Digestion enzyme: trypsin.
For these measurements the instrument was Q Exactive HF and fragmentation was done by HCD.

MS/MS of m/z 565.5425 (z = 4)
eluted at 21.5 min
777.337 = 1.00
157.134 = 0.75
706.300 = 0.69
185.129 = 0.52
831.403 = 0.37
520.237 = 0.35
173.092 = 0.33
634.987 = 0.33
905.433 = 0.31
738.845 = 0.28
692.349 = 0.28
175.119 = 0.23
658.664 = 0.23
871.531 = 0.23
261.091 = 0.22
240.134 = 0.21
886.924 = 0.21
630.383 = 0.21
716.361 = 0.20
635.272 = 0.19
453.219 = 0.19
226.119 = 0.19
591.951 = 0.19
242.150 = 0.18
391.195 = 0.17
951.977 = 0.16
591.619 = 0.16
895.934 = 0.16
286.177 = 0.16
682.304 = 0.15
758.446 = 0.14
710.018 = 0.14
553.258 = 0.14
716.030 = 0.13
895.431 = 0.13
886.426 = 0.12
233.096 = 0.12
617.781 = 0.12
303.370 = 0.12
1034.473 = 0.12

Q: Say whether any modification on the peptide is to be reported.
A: Modified: yes (carbamidomethylation on K7).

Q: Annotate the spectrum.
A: y7 (777.337); a2 (157.134); y6 (706.300); b2 (185.129); y14(2+) (831.403); y4 (520.237); int(AT) (173.092); y16(3+) (634.987); y8 (905.433); y13(2+) (738.845); y18(3+) (692.349); y1 (175.119); y17(3+) (658.664); y15-NH3(2+) (886.924); y19(3+)+i (716.361); y8(2+) (453.219); int(LQ) (242.150); y3 (391.195); y16(2+) (951.977); y15(2+)+i (895.934); b3 (286.177); y12(2+) (682.304); y10(2+) (553.258); y19(3+) (716.030); y15(2+) (895.431); y15-H2O(2+) (886.426); y11(2+) (617.781); y9 (1034.473)

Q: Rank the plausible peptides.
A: LATALQK(cam)LEEAEKAADESER (0.90)

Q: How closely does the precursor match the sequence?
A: The expected m/z is 565.5420, making the error +0.8 ppm.

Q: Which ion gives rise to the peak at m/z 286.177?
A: You are looking at b3 at m/z 286.177, which corresponds to the first 3 residues (LAT), charge 1+.